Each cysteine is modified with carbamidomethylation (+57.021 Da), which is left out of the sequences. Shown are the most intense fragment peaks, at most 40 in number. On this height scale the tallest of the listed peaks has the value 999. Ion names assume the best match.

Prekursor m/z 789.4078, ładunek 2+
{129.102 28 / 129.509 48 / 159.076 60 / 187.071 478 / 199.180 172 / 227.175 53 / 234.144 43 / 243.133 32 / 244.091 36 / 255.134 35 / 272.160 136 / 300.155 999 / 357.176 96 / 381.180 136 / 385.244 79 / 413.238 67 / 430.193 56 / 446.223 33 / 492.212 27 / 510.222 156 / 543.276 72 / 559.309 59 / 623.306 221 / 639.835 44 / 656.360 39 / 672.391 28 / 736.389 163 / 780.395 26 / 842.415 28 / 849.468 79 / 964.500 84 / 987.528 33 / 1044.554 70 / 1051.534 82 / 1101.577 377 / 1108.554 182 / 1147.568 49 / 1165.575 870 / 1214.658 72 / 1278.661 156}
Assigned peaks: y2 +SK = 234.14, y3 +M[Oxidation] = 381.18, y4 +E = 510.22, y5 +L = 623.31, y6 +I = 736.39, y7 +I = 849.47, y8 +D = 964.50, y9 +S = 1051.53, y10 +G = 1108.55, y11 +G = 1165.58, y12 +I = 1278.66, y12^2+ = 639.84, b2 +GE = 187.07, b3 +L = 300.16, b4 +I = 413.24, y1-H2O = 129.10, y4-CH4SO = 446.22, y4-H2O = 492.21, y5-CH4SO = 559.31, y6-CH4SO = 672.39, y9-CH4SO = 987.53, y10-CH4SO = 1044.55, y11-CH4SO = 1101.58, y11-H2O = 1147.57, y12-CH4SO = 1214.66, a2 = 159.08, a3 = 272.16, a4 = 385.24, precursor-H2O^2+ = 780.40, internal LI-CO = 199.18, internal LI = 227.18, internal EL = 243.13
Potential peptides:
1) GELIGGSDIILEM[Oxidation]SK (high)
Molecular formula: C67H116N16O25S
Backbone bonds with an ion: 12 of 14
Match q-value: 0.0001
Organism: Marchantia polymorpha
Neutral mass: 1576.801 Da
Residues whose order the peaks leave open: G1-E2, S14-K15

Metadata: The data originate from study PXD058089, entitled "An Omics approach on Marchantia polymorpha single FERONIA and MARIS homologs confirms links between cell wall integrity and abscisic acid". Organism: Marchantia polymorpha. Sample details: run type: fraction series; material: thallus with rhizoids; pooled conditions: Tak-1, Tak-2, Mpfer-1, Mpmri-1; extract: strong cation exchange fractionation; fraction: SCX fraction 5. The proteins underwent trypsin digestion. Acquisition details: instrument Q Exactive Plus, fragmentation HCD.